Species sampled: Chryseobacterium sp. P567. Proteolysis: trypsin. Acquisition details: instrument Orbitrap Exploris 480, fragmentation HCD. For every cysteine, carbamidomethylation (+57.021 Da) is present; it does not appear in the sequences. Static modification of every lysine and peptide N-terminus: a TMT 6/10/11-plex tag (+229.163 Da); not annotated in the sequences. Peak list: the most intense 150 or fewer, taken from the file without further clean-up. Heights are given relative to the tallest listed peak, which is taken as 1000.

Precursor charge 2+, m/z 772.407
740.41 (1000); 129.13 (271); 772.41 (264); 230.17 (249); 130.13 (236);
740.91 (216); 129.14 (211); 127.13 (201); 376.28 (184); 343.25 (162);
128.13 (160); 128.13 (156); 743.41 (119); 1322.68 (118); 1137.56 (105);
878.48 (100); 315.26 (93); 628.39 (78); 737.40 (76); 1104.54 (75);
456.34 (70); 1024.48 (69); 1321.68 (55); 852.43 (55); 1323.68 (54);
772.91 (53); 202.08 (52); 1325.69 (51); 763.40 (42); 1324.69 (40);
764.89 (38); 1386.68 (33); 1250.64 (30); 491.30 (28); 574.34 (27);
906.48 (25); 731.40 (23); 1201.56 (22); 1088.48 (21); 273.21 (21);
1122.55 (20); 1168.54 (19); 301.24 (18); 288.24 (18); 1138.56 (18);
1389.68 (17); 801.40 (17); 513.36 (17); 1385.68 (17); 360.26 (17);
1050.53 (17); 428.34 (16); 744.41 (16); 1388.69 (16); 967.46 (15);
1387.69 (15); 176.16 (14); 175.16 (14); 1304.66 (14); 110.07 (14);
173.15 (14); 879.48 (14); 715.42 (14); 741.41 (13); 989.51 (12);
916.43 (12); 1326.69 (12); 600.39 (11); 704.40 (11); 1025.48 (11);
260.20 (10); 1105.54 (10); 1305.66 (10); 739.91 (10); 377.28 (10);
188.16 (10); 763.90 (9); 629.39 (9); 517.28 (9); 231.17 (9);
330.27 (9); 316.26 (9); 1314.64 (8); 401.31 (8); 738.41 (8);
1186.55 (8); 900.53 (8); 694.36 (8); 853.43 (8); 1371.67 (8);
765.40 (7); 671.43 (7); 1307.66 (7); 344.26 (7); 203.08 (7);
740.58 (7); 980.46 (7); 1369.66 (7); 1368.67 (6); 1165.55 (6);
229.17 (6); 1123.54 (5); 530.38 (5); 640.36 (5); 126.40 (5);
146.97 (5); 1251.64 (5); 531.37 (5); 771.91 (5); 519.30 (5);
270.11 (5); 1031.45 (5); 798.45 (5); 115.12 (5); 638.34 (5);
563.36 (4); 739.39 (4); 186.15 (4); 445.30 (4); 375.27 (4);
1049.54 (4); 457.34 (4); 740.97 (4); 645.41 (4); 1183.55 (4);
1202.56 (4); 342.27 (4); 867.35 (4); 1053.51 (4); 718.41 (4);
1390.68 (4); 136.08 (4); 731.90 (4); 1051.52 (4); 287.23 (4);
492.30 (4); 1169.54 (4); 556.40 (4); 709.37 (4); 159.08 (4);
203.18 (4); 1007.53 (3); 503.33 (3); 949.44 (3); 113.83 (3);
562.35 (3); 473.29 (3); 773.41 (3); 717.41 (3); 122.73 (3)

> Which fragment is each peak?
376.28 is y1 +K, 491.30 is y2 +D, 638.34 is y3 +M(ox), 801.40 is y4 +Y, 916.43 is y5 +D, 1031.45 is y6 +D, 1088.48 is y7 +G, 1201.56 is y8 +I, 343.25 is b1 +I, 456.34 is b2 +I, 513.36 is b3 +G, 628.39 is b4 +D, 743.41 is b5 +D, 906.48 is b6 +Y, 1053.51 is b7 +M(ox), 1168.54 is b8 +D, 473.29 is y2-18, 574.34 is y3-64, 737.40 is y4-64, 852.43 is y5-64, 967.46 is y6-64, 1024.48 is y7-64, 1137.56 is y8-64, 1183.55 is y8-18, 989.51 is b7-64, 1104.54 is b8-64, 315.26 is a1, 428.34 is a2, 600.39 is a4, 715.42 is a5, 878.48 is a6, 740.41 is precursor-64^2, 763.40 is precursor-18^2, 772.41 is precursor^2, 136.08 is immonium Y, 230.17 is intact tag, 127.13 is tag reporter, 128.13 is tag reporter, 128.13 is tag reporter, 129.13 is tag reporter, 129.14 is tag reporter, 130.13 is tag reporter, 231.17 is intact tag 13C, 316.26 is a1 13C, 344.26 is b1 13C, 377.28 is y1 13C, 457.34 is b2 13C, 492.30 is y2 13C, 629.39 is b4 13C, 738.41 is y4-64 13C, 740.91 is precursor-64^2 13C, 741.41 is precursor-64^2 13C2, 744.41 is b5 13C, 763.90 is precursor-18^2 13C, 772.91 is precursor^2 13C, 773.41 is precursor^2 13C2, 853.43 is y5-64 13C, 879.48 is a6 13C, 1025.48 is y7-64 13C, 1105.54 is b8-64 13C, 1138.56 is y8-64 13C, 1169.54 is b8 13C, 1202.56 is y8 13C

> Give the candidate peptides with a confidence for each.
IIGDDYM(ox)DK
Probability correct: 0.99

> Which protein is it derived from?
Glycerol-3-phosphate cytidylyltransferase (EU348_09530, A0A411DM16, Chryseobacterium indologenes), residues 94 to 102.

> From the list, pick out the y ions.
y1, y2, y3, y4, y5, y6, y7 and y8.

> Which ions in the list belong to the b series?
b1, b2, b3, b4, b5, b6, b7 and b8.